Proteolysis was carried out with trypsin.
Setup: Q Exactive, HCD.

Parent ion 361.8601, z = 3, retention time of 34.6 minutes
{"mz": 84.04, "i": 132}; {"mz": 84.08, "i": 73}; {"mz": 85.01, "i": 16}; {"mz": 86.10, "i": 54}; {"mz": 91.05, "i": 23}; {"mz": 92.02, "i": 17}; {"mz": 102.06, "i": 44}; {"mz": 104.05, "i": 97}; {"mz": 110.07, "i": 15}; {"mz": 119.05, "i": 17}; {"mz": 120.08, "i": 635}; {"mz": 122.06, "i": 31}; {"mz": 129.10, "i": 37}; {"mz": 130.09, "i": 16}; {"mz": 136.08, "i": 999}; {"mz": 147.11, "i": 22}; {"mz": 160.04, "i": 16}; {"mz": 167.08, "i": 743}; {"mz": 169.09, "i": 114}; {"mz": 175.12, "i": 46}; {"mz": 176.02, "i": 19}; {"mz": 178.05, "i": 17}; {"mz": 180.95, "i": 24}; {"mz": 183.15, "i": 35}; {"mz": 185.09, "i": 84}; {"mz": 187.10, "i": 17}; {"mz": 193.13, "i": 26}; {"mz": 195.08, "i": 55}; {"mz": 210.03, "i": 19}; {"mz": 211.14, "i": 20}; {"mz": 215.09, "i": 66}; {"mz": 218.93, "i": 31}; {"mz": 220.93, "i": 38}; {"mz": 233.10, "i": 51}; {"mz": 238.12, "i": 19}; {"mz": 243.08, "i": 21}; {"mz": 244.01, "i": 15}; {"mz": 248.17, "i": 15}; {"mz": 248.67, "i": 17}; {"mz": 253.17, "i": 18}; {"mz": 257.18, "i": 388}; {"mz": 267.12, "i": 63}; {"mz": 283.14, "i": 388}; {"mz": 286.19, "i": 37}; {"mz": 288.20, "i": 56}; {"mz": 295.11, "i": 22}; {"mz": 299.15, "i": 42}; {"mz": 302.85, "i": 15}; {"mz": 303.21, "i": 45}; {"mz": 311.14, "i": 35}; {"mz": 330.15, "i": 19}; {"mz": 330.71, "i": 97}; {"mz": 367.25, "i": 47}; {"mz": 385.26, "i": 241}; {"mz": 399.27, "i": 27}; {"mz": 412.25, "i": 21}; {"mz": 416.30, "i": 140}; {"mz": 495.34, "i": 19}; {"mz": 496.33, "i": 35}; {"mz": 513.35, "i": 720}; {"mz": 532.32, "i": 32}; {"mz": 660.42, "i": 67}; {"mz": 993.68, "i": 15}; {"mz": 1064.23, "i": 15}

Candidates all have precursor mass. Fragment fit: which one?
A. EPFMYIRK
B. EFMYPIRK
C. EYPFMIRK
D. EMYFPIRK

Candidate D, EMYFPIRK. For the b and y ions, the match counts are 3 for A, 5 for B, 3 for C and 8 for D.

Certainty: confident, 99%
Peak labels:
ion	m/z
imm(E-H2O)	84.04
imm(K-NH3)	84.08
imm(L/I)	86.10
a1	102.06
imm(M)	104.05
imm(F)	120.08
y1-H2O	129.10
y1-NH3	130.09
imm(Y)	136.08
y1	147.11
internal PI-CO	183.15
internal PI	211.14
a2	233.10
b2-H2O	243.08
y4-NH3 2+	248.67
y4 2+	257.18
internal MY-CO	267.12
internal YF-CO	283.14
y2-NH3	286.19
internal MY	295.11
y2	303.21
internal YF	311.14
y5 2+	330.71
internal PIR	367.25
y3-NH3	399.27
y6 2+	412.25
y3	416.30
y4-H2O	495.34
y4-NH3	496.33
y4	513.35
y5	660.42